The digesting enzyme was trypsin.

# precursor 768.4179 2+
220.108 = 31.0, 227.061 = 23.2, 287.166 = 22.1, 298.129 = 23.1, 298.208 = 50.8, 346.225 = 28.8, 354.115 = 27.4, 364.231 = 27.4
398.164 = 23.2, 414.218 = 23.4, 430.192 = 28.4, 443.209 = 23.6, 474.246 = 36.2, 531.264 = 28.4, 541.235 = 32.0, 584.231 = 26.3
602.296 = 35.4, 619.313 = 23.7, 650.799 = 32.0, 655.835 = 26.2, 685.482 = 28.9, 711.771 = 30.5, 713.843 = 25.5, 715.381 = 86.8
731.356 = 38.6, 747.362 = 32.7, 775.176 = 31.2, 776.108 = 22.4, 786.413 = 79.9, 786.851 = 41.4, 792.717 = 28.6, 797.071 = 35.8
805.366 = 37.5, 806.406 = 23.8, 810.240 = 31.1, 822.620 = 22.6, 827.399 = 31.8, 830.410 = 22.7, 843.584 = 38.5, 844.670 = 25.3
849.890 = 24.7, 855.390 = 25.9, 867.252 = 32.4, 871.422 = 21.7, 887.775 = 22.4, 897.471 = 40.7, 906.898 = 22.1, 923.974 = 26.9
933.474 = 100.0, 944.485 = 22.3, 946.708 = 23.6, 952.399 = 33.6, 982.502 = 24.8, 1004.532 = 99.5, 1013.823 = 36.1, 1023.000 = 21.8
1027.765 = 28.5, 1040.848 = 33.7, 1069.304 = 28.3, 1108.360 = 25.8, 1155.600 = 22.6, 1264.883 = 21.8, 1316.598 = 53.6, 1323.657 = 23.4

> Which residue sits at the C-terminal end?
R = arginine.

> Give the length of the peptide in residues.
Residues: 15.

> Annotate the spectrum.
474.246 [y(4)], 531.264 [y(5) +G], 602.296 [y(6) +A], 715.381 [y(7) +L], 786.413 [y(8) +A], 933.474 [y(9) +F], 1004.532 [y(10) +A], 298.208 [b(3) +ALL]

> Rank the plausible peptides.
ALLAYAFALAGNQGR
Confidence: 0.99
Runners-up: nothing close

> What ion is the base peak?
The m/z 933.474 peak is y(9), meaning the last 9 residues (FALAGNQGR), charge 1+.

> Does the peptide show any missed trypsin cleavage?
The peptide contains none.

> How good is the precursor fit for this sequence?
Against the calculated m/z of 768.4201, the error is -2.8 ppm.

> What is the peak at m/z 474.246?
m/z 474.246 is assigned as y(4), that is, the last 4 residues (NQGR), charge 1+.